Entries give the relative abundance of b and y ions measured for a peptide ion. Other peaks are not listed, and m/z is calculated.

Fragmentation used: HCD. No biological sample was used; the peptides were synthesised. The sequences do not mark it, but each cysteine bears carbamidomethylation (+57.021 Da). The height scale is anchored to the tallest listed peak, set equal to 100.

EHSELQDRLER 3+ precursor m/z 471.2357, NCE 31
641.829 / 2% = y10++
573.299 / 100% = y9++
554.773 / 2% = b9++
529.783 / 12% = y8++
417.246 / 3% = y3
408.720 / 3% = y6++
304.162 / 1% = y2
287.177 / 10% = y4++
267.109 / 13% = b2
175.119 / 13% = y1

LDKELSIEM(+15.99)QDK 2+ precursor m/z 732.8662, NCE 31
1351.641 / 1% = y11
1318.620 / 4% = b11
1236.614 / 6% = y10
1108.519 / 52% = y9
1075.534 / 1% = b9
979.477 / 75% = y8
928.499 / 5% = b8
866.392 / 100% = y7
799.456 / 7% = b7
779.360 / 28% = y6
686.372 / 12% = b6
676.324 / 27% = y11++
666.276 / 35% = y5
618.811 / 65% = y10++
599.340 / 34% = b5
537.234 / 24% = y4
486.256 / 67% = b4
390.198 / 10% = y3
357.213 / 19% = b3
262.140 / 13% = y2
229.118 / 7% = b2
147.113 / 12% = y1

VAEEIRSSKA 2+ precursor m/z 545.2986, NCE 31
990.521 / 44% = y9
919.484 / 98% = y8
872.447 / 20% = b8
790.442 / 33% = y7
661.399 / 31% = y6
548.315 / 17% = y5
500.775 / 12% = b9++
495.764 / 100% = y9++
460.246 / 56% = y8++
429.198 / 18% = b4
300.155 / 20% = b3
218.150 / 14% = y2
171.113 / 85% = b2

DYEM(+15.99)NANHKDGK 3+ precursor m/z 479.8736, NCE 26
883.438 / 6% = y8
769.395 / 4% = y7
698.358 / 7% = y6
661.793 / 8% = y11++
617.743 / 7% = b10++
584.315 / 5% = y5
580.262 / 100% = y10++
515.740 / 33% = y9++
447.256 / 6% = y4
442.223 / 18% = y8++
408.140 / 2% = b3
385.201 / 4% = y7++
349.683 / 2% = y6++
319.161 / 8% = y3
292.661 / 1% = y5++
279.098 / 20% = b2
204.134 / 24% = y2
147.113 / 2% = y1

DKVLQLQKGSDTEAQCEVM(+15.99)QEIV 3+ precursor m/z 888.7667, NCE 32
1153.044 / 9% = b20++
1089.014 / 20% = b19++
1015.497 / 59% = b18++
965.962 / 100% = b17++
953.578 / 14% = b8
901.441 / 32% = b16++
825.483 / 25% = b7
821.426 / 76% = b15++
757.396 / 30% = b14++
721.878 / 46% = b13++
697.424 / 40% = b6
606.833 / 6% = b11++
584.340 / 31% = b5
488.271 / 5% = y4
456.282 / 45% = b4
360.213 / 5% = y3
343.198 / 62% = b3
244.129 / 51% = b2
231.170 / 75% = y2
118.086 / 22% = y1

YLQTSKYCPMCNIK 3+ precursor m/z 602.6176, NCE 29
1213.553 / 3% = y9
1085.458 / 37% = y8
922.394 / 29% = y7
821.891 / 41% = y13++
765.349 / 100% = y12++
762.364 / 81% = y6
701.320 / 86% = y11++
665.311 / 5% = y5
650.796 / 24% = y10++
607.280 / 22% = y9++
534.270 / 17% = y4
461.701 / 3% = y7++
405.213 / 8% = b3
381.685 / 15% = y6++
374.240 / 5% = y3
277.155 / 39% = b2
260.197 / 8% = y2
147.113 / 29% = y1

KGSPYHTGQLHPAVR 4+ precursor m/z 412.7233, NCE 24
1069.542 / 6% = b10
956.458 / 2% = b9
692.420 / 2% = y6
688.365 / 6% = y12++
639.839 / 3% = y11++
603.804 / 7% = b11++
579.336 / 9% = y5
558.307 / 17% = y10++
535.275 / 17% = b10++
533.272 / 14% = b5
507.264 / 44% = y14+++
489.778 / 43% = y9++
488.257 / 7% = y13+++
478.733 / 15% = b9++
459.246 / 40% = y12+++
442.277 / 100% = y4
439.254 / 15% = y8++
426.895 / 2% = y11+++
414.704 / 3% = b8++
410.743 / 2% = y7++
402.872 / 6% = b11+++
386.193 / 2% = b7++
372.540 / 13% = y10+++
346.714 / 2% = y6++
345.224 / 12% = y3
335.669 / 6% = b6++
290.172 / 6% = y5++
274.187 / 5% = y2
221.642 / 68% = y4++
175.119 / 4% = y1

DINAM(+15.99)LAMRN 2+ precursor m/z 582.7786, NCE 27
1032.496 / 8% = b9
936.439 / 100% = y8
822.396 / 70% = y7
751.359 / 86% = y6
745.355 / 7% = b7
674.318 / 9% = b6
604.324 / 84% = y5
561.234 / 19% = b5
525.265 / 8% = y9++
516.752 / 11% = b9++
491.239 / 88% = y4
468.723 / 53% = y8++
420.202 / 59% = y3
414.198 / 31% = b4
411.702 / 9% = y7++
376.183 / 10% = y6++
343.161 / 59% = b3
289.162 / 40% = y2
229.118 / 63% = b2
133.061 / 40% = y1

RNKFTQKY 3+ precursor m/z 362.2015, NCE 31
775.421 / 22% = b6
686.351 / 11% = y5
647.362 / 12% = b5
546.315 / 22% = b4
539.282 / 40% = y4
452.262 / 31% = b7++
399.246 / 100% = b3
388.214 / 15% = b6++
310.176 / 79% = y2
273.661 / 30% = b4++
271.151 / 46% = b2
182.081 / 56% = y1

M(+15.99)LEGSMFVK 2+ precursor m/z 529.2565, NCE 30
910.470 / 23% = y8
797.386 / 100% = y7
668.344 / 66% = y6
611.322 / 8% = y5
524.290 / 9% = y4
393.250 / 15% = y3
390.169 / 22% = b3
261.127 / 36% = b2
246.181 / 17% = y2
147.113 / 30% = y1

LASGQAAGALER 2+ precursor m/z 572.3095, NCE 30
1030.528 / 18% = y11
959.490 / 100% = y10
872.458 / 38% = y9
815.437 / 24% = y8
687.378 / 89% = y7
616.341 / 82% = y6
599.315 / 2% = b7
545.304 / 60% = y5
528.278 / 15% = b6
515.767 / 6% = y11++
488.283 / 6% = y4
480.249 / 5% = y10++
457.241 / 6% = b5
417.246 / 9% = y3
408.222 / 2% = y8++
329.182 / 2% = b4
304.162 / 9% = y2
272.160 / 11% = b3
185.128 / 46% = b2
175.119 / 13% = y1